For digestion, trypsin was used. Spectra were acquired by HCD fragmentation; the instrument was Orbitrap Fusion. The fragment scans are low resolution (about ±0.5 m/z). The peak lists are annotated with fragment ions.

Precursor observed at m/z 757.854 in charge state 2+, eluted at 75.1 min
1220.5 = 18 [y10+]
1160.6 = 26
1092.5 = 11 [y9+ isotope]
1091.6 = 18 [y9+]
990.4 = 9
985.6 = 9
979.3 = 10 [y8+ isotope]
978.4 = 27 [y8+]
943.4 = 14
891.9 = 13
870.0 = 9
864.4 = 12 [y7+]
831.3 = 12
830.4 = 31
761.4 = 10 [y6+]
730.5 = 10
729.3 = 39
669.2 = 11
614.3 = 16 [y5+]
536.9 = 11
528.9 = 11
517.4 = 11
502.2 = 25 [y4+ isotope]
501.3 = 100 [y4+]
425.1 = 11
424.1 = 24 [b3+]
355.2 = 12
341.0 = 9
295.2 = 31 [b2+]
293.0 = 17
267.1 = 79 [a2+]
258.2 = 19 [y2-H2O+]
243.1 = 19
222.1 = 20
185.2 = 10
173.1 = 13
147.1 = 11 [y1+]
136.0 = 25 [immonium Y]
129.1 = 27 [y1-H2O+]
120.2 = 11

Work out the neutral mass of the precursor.
Evaluating 2 × (m/z − 1.00728) gives 1513.693 Da.

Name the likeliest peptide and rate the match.
MYELNCFLPQEK
Match confidence: very strong, 99%

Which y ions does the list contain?
y1, y4, y5, y6, y7, y8, y9 and y10.

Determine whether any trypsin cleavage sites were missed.
No missed cleavages.